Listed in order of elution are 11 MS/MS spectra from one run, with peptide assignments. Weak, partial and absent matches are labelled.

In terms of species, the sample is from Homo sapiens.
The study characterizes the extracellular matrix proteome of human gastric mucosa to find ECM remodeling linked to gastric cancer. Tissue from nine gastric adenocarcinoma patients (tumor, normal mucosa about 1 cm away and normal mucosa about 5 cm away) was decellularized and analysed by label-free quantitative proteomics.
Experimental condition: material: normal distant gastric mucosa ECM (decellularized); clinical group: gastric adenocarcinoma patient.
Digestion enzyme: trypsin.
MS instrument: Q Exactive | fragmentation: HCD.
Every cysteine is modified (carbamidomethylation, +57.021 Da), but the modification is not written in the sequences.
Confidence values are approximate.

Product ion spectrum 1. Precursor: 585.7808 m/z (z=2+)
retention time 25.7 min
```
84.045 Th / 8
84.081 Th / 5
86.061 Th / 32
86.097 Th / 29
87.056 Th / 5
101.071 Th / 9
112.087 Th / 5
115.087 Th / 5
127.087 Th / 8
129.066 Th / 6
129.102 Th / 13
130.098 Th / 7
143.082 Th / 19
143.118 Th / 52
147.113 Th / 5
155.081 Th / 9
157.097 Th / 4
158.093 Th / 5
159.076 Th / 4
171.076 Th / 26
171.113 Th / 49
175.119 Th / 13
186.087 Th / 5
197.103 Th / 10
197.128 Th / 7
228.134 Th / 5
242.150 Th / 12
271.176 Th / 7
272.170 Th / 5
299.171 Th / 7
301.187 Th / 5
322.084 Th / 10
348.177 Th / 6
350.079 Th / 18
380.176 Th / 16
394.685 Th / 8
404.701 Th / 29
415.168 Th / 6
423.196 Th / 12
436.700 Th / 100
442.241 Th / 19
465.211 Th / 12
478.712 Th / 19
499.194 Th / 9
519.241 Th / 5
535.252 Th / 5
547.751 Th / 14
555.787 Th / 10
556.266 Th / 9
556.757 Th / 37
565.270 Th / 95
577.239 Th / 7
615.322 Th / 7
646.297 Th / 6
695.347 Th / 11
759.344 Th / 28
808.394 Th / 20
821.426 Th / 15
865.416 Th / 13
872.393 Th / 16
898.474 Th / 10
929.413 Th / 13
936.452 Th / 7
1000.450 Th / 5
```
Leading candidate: GLAGP[Oxidation]P[Oxidation]GM[Oxidation]P[Oxidation]GPR
Probability: 75%
Assigned peaks: 175.12 [y1], 272.17 [y2], 442.24 [y4], 646.30 [y6], 759.34 [y7], 380.18 [y7^2+], 872.39 [y8], 436.70 [y8^2+], 929.41 [y9], 465.21 [y9^2+], 1000.45 [y10], 171.11 [b2], 242.15 [b3], 299.17 [b4], 158.09 [y1-NH3], 695.35 [y7-CH4SO], 348.18 [y7-CH4SO^2+], 808.39 [y8-CH4SO], 404.70 [y8-CH4SO^2+], 865.42 [y9-CH4SO], 936.45 [y10-CH4SO], 143.12 [a2], 271.18 [a4], 415.17 [int M[Oxidation]P[Oxidation]GP], 86.10 [Imm-L/I], 112.09 [Imm-R-NH3]

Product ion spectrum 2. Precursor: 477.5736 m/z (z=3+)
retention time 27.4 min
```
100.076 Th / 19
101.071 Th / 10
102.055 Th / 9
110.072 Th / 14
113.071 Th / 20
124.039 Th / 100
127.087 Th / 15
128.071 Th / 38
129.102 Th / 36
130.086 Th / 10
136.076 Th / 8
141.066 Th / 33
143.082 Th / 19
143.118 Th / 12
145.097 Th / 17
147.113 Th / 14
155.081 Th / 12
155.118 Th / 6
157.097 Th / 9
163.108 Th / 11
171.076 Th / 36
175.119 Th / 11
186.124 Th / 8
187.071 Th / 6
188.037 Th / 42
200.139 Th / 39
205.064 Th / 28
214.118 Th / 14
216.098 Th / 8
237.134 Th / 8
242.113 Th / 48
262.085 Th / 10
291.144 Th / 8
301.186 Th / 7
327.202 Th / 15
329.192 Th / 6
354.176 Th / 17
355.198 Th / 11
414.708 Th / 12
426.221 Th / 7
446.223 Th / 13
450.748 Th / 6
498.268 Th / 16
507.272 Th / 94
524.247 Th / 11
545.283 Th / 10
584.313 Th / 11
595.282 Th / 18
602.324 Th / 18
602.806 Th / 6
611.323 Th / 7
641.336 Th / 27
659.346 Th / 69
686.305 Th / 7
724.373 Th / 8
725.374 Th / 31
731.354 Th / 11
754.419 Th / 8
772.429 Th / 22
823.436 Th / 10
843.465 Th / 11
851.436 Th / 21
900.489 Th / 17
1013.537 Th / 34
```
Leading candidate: GM[Oxidation]GGVP[Oxidation]GALGP[Oxidation]RGEK
Probability: 75%
Assigned peaks: 147.11 [y1], 602.32 [y5], 659.35 [y6], 772.43 [y7], 843.47 [y8], 900.49 [y9], 450.75 [y9^2+], 1013.54 [y10], 507.27 [y10^2+], 205.06 [b2], 262.09 [b3], 129.10 [y1-H2O], 130.09 [y1-NH3], 584.31 [y5-H2O], 641.34 [y6-H2O], 754.42 [y7-H2O], 498.27 [y10-H2O^2+], 141.07 [b2-CH4SO], 354.18 [b5-CH4SO], 524.25 [b7-CH4SO], 595.28 [b8-CH4SO], 214.12 [int GGV], 242.11 [int P[Oxidation]GA], 355.20 [int P[Oxidation]GAL], 102.06 [Imm-E]

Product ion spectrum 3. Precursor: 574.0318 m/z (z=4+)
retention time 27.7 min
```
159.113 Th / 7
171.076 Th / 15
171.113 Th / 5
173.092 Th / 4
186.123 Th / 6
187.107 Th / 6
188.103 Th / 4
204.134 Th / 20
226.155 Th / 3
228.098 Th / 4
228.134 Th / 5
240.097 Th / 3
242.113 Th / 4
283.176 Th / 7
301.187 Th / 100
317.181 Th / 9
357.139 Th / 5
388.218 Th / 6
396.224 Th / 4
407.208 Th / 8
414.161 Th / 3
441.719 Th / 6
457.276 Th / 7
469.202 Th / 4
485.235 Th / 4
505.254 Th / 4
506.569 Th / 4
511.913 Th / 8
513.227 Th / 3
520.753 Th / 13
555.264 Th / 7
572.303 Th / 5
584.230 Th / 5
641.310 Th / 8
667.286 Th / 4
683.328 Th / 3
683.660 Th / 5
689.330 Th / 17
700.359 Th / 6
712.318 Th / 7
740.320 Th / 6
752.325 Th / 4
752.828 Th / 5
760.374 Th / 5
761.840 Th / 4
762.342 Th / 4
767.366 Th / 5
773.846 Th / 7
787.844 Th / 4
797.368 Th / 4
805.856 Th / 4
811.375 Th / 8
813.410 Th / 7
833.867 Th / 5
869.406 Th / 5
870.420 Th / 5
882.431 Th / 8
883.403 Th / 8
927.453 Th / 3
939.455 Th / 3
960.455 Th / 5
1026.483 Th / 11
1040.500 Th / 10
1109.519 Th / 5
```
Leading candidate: GGLGSP[Oxidation]GPKGDKGEP[Oxidation]GGP[Oxidation]GADGVPGK
Probability: 80%
Assigned peaks: 204.13 [y2], 301.19 [y3], 457.28 [y5], 572.30 [y6], 700.36 [y8], 813.41 [y9], 407.21 [y9^2+], 927.45 [y11], 1040.50 [y12], 520.75 [y12^2+], 641.31 [y21^3+], 689.33 [y23^3+], 228.13 [b3], 485.24 [b6], 939.46 [b11], 186.12 [y2-H2O], 187.11 [y2-NH3], 283.18 [y3-H2O], 171.08 [int P[Oxidation]G], 171.11 [int GL], 226.16 [int PK], 228.10 [int P[Oxidation]GG], 242.11 [int P[Oxidation]GA], 357.14 [int GEP[Oxidation]G], 396.22 [int P[Oxidation]GPK], 414.16 [int P[Oxidation]GADG], 469.20 [int P[Oxidation]GGP[Oxidation]GA], 513.23 [int P[Oxidation]GADGV]

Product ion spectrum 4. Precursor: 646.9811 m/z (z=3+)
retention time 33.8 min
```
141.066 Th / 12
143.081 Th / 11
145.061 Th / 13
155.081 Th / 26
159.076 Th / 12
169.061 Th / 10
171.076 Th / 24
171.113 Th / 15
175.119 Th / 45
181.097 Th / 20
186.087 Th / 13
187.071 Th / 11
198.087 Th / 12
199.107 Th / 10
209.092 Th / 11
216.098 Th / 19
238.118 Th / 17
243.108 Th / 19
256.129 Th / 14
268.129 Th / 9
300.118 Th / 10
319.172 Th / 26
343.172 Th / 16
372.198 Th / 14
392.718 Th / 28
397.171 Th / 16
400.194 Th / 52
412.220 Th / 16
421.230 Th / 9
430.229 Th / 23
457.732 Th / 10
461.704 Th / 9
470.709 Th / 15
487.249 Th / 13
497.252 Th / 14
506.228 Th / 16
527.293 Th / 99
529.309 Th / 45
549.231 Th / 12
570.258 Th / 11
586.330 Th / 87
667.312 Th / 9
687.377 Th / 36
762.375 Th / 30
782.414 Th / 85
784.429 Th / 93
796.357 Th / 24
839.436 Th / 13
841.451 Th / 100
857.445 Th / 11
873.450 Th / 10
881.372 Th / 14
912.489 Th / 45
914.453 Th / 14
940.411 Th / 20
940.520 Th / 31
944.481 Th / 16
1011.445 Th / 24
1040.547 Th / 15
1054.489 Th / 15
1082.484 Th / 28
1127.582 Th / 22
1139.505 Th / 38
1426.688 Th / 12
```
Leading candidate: GERGPP[Oxidation]GESGAAGP[Oxidation]TGPIGSR
Probability: 70%
Assigned peaks: 175.12 [y1], 319.17 [y3], 529.31 [y5], 586.33 [y6], 687.38 [y7], 857.45 [y9], 187.07 [b2], 343.17 [b3], 400.19 [b4], 667.31 [b7], 796.36 [b8], 940.41 [b10], 470.71 [b10^2+], 1011.45 [b11], 506.23 [b11^2+], 1082.48 [b12], 1139.51 [b13], 570.26 [b13^2+], 782.41 [y8-H2O], 839.44 [y9-H2O], 169.06 [b2-H2O], 461.70 [b10-H2O^2+], 159.08 [a2], 372.20 [a4], 1054.49 [a12], 143.08 [int AA], 145.06 [int SG], 155.08 [int GP], 171.08 [int P[Oxidation]G], 171.11 [int IG], 198.09 [int SGA-H2O], 216.10 [int SGA], 238.12 [int TGP-H2O], 256.13 [int TGP], 268.13 [int GPP[Oxidation]], 300.12 [int P[Oxidation]GE], 397.17 [int PP[Oxidation]GE]

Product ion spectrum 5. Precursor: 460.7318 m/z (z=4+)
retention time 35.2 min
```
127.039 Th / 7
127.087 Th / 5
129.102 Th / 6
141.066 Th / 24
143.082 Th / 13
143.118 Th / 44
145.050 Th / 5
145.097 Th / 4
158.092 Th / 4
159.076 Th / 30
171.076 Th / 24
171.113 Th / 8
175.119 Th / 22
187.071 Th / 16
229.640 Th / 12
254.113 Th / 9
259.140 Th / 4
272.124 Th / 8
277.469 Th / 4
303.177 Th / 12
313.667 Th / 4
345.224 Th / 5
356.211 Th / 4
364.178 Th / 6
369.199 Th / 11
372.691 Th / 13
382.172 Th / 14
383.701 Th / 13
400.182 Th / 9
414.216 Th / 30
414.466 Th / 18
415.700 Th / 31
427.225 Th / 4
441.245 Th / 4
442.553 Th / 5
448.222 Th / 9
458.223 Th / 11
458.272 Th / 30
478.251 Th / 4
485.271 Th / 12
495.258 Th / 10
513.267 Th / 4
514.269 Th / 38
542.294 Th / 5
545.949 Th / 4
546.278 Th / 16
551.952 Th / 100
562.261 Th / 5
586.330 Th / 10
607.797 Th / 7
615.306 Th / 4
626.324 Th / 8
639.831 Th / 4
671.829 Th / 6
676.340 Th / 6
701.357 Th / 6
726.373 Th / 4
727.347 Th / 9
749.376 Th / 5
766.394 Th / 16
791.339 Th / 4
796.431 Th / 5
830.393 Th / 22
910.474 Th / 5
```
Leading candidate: GEP[Oxidation]GLRGEIGNP[Oxidation]GRDGAR
Probability: 35%
Assigned peaks: 175.12 [y1], 303.18 [y3], 372.69 [y7^2+], 458.22 [y9^2+], 607.80 [y12^2+], 495.26 [y14^3+], 514.27 [y15^3+], 551.95 [y16^3+], 414.22 [y16^4+], 187.07 [b2], 626.32 [b6], 313.67 [b6^2+], 158.09 [y1-NH3], 727.35 [y7-NH3], 364.18 [y7-NH3^2+], 159.08 [a2], 272.12 [a3], 414.47 [y16^4+ isotope]

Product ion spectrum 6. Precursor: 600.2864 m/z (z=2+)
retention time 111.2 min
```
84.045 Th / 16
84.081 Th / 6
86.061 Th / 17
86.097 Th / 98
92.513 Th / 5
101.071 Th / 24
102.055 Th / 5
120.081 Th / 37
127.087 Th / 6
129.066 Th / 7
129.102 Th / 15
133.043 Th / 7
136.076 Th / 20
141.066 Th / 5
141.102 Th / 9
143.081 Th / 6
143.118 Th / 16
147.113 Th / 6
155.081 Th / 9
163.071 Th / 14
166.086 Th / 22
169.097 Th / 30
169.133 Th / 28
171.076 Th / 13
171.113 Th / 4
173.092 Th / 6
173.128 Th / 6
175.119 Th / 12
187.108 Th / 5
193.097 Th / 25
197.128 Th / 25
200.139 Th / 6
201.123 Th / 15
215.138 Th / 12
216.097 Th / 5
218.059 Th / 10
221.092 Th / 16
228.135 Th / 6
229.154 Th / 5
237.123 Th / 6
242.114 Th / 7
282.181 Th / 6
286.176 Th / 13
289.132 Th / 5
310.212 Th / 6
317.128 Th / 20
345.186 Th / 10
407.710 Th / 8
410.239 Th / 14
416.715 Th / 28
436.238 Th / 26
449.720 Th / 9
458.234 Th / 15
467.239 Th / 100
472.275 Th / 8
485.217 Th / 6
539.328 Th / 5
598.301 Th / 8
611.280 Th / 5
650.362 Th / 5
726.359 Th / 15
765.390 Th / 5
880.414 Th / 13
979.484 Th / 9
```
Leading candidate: GAP[Oxidation]GEKGEP[Oxidation]GP[Oxidation]R
Probability: 35%
Assigned peaks: 175.12 [y1], 345.19 [y3], 458.23 [y4], 129.07 [b2], 242.11 [b3], 101.07 [a2], 84.05 [Imm-E-H2O], 84.08 [Imm-K-NH3], 102.06 [Imm-E]

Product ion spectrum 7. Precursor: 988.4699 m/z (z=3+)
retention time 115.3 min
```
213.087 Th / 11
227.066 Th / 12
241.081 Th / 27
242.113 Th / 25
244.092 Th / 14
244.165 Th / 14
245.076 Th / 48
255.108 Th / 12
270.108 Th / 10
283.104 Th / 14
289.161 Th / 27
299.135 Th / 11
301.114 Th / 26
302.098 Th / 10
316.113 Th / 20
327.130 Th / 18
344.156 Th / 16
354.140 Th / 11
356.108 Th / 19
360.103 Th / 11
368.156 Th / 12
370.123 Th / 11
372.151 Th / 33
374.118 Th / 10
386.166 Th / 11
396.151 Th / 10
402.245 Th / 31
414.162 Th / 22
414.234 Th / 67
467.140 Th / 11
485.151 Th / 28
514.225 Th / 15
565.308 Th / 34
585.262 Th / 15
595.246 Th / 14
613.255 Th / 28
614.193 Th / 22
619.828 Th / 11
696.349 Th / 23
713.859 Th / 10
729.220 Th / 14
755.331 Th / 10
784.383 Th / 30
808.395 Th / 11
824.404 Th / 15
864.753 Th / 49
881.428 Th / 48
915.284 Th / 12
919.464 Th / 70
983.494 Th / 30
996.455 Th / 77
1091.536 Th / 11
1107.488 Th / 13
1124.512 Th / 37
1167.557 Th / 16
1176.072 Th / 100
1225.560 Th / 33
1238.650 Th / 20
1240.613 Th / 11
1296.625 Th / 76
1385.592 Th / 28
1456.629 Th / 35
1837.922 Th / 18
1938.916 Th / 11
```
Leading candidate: GDAGAP[Oxidation]GAP[Oxidation]GSQGAP[Oxidation]GLQGMP[Oxidation]GERGAAGLP[Oxidation]GPK
Probability: 35%
Assigned peaks: 244.17 [y2], 414.23 [y4], 1238.65 [y13], 619.83 [y13^2+], 713.86 [y15^2+], 1837.92 [y19], 919.46 [y19^2+], 983.49 [y21^2+], 1176.07 [y25^2+], 1296.63 [y28^2+], 244.09 [b3], 301.11 [b4], 372.15 [b5], 613.26 [b8], 1167.56 [y25-NH3^2+], 283.10 [b4-H2O], 354.14 [b5-H2O], 595.25 [b8-H2O], 344.16 [a5], 585.26 [a8], 242.11 [int GAP[Oxidation]], 299.14 [int GAP[Oxidation]G], 386.17 [int P[Oxidation]GSQ], 514.23 [int P[Oxidation]GSQGA]

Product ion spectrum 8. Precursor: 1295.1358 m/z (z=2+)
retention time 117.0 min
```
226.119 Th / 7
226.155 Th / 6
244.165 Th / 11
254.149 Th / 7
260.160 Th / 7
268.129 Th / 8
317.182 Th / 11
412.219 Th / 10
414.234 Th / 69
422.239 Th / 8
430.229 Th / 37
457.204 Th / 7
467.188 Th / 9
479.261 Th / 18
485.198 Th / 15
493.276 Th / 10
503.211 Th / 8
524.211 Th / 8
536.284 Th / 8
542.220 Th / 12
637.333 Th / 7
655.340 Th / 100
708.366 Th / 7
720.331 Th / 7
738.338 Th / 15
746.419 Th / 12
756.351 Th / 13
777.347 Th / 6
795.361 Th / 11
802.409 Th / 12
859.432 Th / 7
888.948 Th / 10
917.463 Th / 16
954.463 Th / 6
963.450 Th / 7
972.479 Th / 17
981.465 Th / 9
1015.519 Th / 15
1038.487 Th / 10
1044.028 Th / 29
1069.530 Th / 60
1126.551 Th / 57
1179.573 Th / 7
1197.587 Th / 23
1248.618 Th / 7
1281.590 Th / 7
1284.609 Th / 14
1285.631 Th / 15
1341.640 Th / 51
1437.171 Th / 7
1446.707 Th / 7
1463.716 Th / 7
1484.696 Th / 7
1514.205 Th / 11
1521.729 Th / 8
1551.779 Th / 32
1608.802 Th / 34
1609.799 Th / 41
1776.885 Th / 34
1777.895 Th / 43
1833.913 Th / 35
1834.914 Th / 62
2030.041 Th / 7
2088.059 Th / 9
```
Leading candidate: GSDGSVGPVGPAGPIGSAGPP[Oxidation]GFPGAP[Oxidation]GP[Oxidation]K
Probability: 40%
Lower-ranked matches: GSDGSVGPVGPAGPIGSAGPP[Oxidation]GFP[Oxidation]GAP[Oxidation]GPK - 30%
Positional isomers that this scan does not fully resolve.
Assigned peaks under the best match: 260.16 [y2], 317.18 [y3], 430.23 [y4], 655.34 [y7], 802.41 [y8], 859.43 [y9], 972.48 [y10], 1069.53 [y11], 1126.55 [y12], 1197.59 [y13], 1284.61 [y14], 1341.64 [y15], 1551.78 [y17], 1608.80 [y18], 1776.89 [y20], 888.95 [y20^2+], 1833.91 [y21], 917.46 [y21^2+], 2030.04 [y23], 1015.52 [y23^2+], 1044.03 [y24^2+], 503.21 [b6], 756.35 [b9], 981.47 [b12], 1038.49 [b13], 1248.62 [b15], 1463.72 [b18], 412.22 [y4-H2O], 485.20 [b6-H2O], 542.22 [b7-H2O], 738.34 [b9-H2O], 795.36 [b10-H2O], 963.45 [b12-H2O], 226.12 [int GPA], 254.15 [int VGP], 268.13 [int GPP[Oxidation]], 422.24 [int PVGPA], 479.26 [int PVGPAG], 493.28 [int PAGPIG], 1609.80 [y18 isotope], 1777.90 [y20 isotope], 1834.91 [y21 isotope]

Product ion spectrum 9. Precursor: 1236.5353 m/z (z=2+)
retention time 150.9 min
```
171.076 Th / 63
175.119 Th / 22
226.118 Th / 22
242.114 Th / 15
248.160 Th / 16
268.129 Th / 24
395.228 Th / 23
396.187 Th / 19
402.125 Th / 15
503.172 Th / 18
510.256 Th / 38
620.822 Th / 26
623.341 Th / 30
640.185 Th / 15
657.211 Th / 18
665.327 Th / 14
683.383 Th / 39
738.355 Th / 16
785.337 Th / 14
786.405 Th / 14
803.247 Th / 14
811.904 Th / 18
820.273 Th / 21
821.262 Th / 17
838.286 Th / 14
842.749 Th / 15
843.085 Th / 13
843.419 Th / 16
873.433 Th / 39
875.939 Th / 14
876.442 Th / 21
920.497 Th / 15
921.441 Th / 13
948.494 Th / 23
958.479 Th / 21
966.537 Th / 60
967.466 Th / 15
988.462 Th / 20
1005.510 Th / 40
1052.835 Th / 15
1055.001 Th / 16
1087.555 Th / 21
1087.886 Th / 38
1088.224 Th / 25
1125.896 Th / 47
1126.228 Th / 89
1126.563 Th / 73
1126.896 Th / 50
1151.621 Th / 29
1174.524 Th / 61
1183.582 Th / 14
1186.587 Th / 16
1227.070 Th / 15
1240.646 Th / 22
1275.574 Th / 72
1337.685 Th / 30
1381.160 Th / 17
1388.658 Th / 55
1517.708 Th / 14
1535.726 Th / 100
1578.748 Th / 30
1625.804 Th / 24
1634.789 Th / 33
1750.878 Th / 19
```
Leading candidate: N[Deamidated]GTNDGDYVFLTGEDSYLN[Deamidated]FTK
Probability: 85%
Lower-ranked matches: NGTN[Deamidated]DGDYVFLTGEDSYLN[Deamidated]FTK - 10%
Positional isomers that this scan does not fully resolve.
PTMs: deamidation on N1 and deamidation on N19; Error: -3.7 ppm; Matched intensity: 34%
Assigned peaks under the best match: 248.16 [y2], 395.23 [y3], 510.26 [y4], 623.34 [y5], 786.41 [y6], 873.43 [y7], 988.46 [y8], 1174.52 [y10], 1275.57 [y11], 1388.66 [y12], 1535.73 [y13], 1634.79 [y14], 503.17 [b5], 838.29 [b8], 1517.71 [y13-H2O], 657.21 [b7-H2O], 820.27 [b8-H2O], 821.26 [b8-NH3], 402.13 [int NDGD]

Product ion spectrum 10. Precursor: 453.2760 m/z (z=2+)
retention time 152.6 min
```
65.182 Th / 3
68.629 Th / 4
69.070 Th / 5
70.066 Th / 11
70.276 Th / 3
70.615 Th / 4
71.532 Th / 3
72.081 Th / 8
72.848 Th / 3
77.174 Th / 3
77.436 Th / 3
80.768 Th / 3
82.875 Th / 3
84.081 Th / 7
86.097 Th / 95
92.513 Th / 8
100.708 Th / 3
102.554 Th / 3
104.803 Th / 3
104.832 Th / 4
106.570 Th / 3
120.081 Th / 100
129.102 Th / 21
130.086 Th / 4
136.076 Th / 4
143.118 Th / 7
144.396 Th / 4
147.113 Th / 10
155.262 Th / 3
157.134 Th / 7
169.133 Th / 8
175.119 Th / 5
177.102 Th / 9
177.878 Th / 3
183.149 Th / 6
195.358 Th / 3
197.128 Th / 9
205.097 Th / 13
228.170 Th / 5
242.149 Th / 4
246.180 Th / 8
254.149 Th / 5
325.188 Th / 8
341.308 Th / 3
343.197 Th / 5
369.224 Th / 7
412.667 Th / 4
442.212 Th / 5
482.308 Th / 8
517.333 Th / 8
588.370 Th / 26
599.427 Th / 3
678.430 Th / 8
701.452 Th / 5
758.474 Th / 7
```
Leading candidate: FGIAASLVK
Probability: 99%
PTMs: none; Error: -0.8 ppm; Matched intensity: 65%; Specificity: one end was not made by the enzyme
Assigned peaks: 147.11 [y1], 246.18 [y2], 517.33 [y5], 588.37 [y6], 701.45 [y7], 758.47 [y8], 205.10 [b2], 129.10 [y1-H2O], 130.09 [y1-NH3], 228.17 [y2-H2O], 177.10 [a2], 242.15 [int GIA], 343.20 [int IAAS], 72.08 [Imm-V], 84.08 [Imm-K-NH3], 86.10 [Imm-L/I], 120.08 [Imm-F]

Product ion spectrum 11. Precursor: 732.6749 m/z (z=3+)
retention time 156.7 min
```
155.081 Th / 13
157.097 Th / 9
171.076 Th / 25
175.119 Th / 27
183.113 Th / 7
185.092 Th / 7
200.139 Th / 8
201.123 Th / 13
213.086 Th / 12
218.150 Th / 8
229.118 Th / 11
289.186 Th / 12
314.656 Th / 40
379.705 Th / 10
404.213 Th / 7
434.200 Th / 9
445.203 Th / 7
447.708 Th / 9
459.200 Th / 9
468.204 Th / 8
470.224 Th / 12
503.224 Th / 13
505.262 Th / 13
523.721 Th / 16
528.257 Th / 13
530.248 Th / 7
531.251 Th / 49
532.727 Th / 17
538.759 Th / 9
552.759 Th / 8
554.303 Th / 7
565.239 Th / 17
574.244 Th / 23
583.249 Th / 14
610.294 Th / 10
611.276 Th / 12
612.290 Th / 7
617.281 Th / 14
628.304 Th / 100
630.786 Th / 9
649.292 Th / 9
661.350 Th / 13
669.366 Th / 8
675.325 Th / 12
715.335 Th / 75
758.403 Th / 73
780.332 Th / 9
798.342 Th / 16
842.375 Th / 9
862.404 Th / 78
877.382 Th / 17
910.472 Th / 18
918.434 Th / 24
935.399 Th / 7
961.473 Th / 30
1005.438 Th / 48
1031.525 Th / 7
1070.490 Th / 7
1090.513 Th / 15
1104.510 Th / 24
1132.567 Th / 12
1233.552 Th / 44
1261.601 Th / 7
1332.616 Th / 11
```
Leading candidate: ETLHDAMHETLCPGVTDAAK
Probability: 99%
PTMs: only the fixed ones; Error: +1.9 ppm; Matched intensity: 31%; Specificity: one end was not made by the enzyme
Assigned peaks: 218.15 [y2], 289.19 [y3], 404.21 [y4], 505.26 [y5], 661.35 [y7], 758.40 [y8], 379.71 [y8^2+], 918.43 [y9], 1031.53 [y10], 1132.57 [y11], 1261.60 [y12], 798.34 [b7], 935.40 [b8], 468.20 [b8^2+], 532.73 [b9^2+], 583.25 [b10^2+], 200.14 [y2-H2O], 201.12 [y2-NH3], 213.09 [b2-H2O], 649.29 [b6-H2O], 780.33 [b7-H2O], 459.20 [b8-H2O^2+], 523.72 [b9-H2O^2+], 574.24 [b10-H2O^2+], 630.79 [b11-H2O^2+], 470.22 [int PGVTD]